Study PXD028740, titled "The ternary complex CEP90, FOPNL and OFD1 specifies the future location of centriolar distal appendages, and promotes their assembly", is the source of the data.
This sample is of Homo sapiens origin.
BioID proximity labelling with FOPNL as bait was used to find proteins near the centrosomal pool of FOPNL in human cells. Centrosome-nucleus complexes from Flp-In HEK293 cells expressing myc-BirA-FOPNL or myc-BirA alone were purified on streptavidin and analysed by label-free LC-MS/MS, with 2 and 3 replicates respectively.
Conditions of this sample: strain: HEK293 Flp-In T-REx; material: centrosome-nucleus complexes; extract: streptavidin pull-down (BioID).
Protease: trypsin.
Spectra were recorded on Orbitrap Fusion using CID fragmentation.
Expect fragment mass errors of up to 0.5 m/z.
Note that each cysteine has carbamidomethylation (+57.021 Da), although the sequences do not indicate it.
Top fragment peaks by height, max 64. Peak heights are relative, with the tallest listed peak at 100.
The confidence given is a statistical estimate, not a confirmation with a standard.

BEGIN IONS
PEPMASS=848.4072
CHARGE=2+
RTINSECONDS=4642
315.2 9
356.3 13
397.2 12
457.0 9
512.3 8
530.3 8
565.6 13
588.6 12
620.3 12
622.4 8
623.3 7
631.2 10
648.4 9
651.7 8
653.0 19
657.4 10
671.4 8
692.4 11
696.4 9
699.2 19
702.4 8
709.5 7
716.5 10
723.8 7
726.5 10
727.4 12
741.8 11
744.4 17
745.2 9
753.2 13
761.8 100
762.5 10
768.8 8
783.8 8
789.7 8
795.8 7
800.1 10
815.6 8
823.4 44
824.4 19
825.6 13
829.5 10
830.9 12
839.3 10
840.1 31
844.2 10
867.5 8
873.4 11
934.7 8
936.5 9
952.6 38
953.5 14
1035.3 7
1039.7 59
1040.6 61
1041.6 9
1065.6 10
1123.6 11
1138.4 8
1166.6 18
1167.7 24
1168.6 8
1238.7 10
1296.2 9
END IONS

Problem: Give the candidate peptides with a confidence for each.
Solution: SSPEETIEPESLHQL (0.99)

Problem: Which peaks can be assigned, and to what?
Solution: 397.2 [y3], 530.3 [b5], 631.2 [b6], 648.4 [y11^2], 709.5 [y6-NH3], 726.5 [y6], 744.4 [b7], 745.2 [b7 isotope], 761.8 [y13^2], 795.8 [y14-H2O^2], 823.4 [y7], 824.4 [y7 isotope], 839.3 [precursor-H2O^2], 873.4 [b8], 952.6 [y8], 953.5 [y8 isotope], 1065.6 [y9], 1166.6 [y10]

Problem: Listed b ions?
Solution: b5, b6, b7 and b8.

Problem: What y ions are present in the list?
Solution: y3, y6, y7, y8, y9, y10, y11 and y13.

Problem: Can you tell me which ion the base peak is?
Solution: Identity of m/z 761.8: y13^2 - the last 13 residues (PEETIEPESLHQL), charge 2+.